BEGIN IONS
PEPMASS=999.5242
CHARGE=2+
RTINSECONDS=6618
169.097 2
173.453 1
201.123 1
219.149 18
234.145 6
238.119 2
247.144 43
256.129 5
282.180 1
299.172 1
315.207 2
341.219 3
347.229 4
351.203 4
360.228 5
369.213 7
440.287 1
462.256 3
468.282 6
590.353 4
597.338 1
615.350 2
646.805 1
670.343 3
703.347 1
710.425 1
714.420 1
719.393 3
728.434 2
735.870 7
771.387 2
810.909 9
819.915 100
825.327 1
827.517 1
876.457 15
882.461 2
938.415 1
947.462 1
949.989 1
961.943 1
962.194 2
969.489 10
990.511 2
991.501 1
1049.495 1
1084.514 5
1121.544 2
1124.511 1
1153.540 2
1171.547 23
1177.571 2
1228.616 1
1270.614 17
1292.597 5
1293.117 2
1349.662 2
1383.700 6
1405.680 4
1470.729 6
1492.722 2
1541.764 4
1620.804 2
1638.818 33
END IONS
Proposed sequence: VFIPASLVSDSYEKDLSK
ID confidence: very strong
Close rivals: nothing close
Modified residues: none | Formula: C91H144N20O30 | Precursor error: -0.9 ppm | Intensity explained: 88% | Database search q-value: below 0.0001 | Measured neutral mass: 1997.034 Da
Assignments:
| m/z | ion |
|---|---|
| 234.145 | y2 |
| 347.229 | y3 |
| 462.256 | y4 |
| 590.353 | y5 |
| 719.393 | y6 |
| 882.461 | y7 |
| 969.489 | y8 |
| 1084.514 | y9 |
| 1171.547 | y10 |
| 1270.614 | y11 |
| 1383.700 | y12 |
| 1470.729 | y13 |
| 735.870 | y13++ |
| 1541.764 | y14 |
| 771.387 | y14++ |
| 1638.818 | y15 |
| 819.915 | y15++ |
| 876.457 | y16++ |
| 949.989 | y17++ |
| 247.144 | b2 |
| 360.228 | b3 |
| 615.350 | b6 |
| 728.434 | b7 |
| 1153.540 | y10-H2O |
| 1620.804 | y15-H2O |
| 810.909 | y15-H2O++ |
| 597.338 | b6-H2O |
| 710.425 | b7-H2O |
| 219.149 | a2 |
| 990.511 | prec-H2O++ |
| 169.097 | int(PA) |
| 201.123 | int(SL) |
| 238.119 | int(PAS-H2O) |
| 256.129 | int(PAS) |
| 282.180 | int(IPA) |
| 369.213 | int(IPAS) |
| 468.282 | int(PASLV) |

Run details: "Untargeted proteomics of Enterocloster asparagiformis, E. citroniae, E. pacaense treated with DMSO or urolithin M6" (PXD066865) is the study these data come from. Sample details: material: cell lysate; treatment: vehicle (DMSO); time: 4 h. Protease for the digest: trypsin. Instrument used: Orbitrap Fusion.